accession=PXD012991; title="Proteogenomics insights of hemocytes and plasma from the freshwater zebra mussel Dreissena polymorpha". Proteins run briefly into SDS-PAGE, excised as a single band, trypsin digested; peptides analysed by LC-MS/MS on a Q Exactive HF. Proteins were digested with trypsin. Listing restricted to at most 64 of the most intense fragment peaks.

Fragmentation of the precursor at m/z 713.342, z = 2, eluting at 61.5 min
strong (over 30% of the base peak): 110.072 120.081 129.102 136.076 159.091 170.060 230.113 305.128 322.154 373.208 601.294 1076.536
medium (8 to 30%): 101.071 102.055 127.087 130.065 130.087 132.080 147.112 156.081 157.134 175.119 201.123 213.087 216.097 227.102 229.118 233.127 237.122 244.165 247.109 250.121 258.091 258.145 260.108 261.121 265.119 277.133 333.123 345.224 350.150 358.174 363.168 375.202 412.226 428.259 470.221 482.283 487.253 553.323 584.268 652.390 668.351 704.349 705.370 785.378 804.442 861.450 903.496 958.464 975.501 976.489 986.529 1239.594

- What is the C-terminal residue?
  Lysine, written K.

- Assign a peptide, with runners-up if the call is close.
  WYTNFINNPEK
Chance of being right: 0.99

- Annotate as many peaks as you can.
  102.06 = imm. E; 120.08 = imm. F; 129.10 = y1-H2O; 130.09 = y1-NH3; 136.08 = imm. Y; 147.11 = y1; 159.09 = imm. W; 216.10 = int TN; 227.10 = int PE; 237.12 = int YT-CO; 247.11 = int YT-H2O; 258.15 = y2-H2O; 265.12 = int YT; 322.15 = a2; 350.15 = b2; 363.17 = int TNF; 373.21 = y3; 375.20 = int NFI; 470.22 = y4-NH3; 487.25 = y4; 584.27 = y5-NH3; 601.29 = y5; 704.35 = parent-H2O^2; 861.45 = y7; 958.46 = y8-NH3; 975.50 = y8; 1076.54 = y9; 1239.59 = y10

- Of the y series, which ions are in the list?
  y1, y3, y4, y5, y7, y8, y9 and y10.

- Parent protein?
  TROVE domain-containing protein (DPMN_100684, A0A9D4LGC6), residues 194 to 204 (other genes whose proteins hold it: 1).

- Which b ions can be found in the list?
  b2.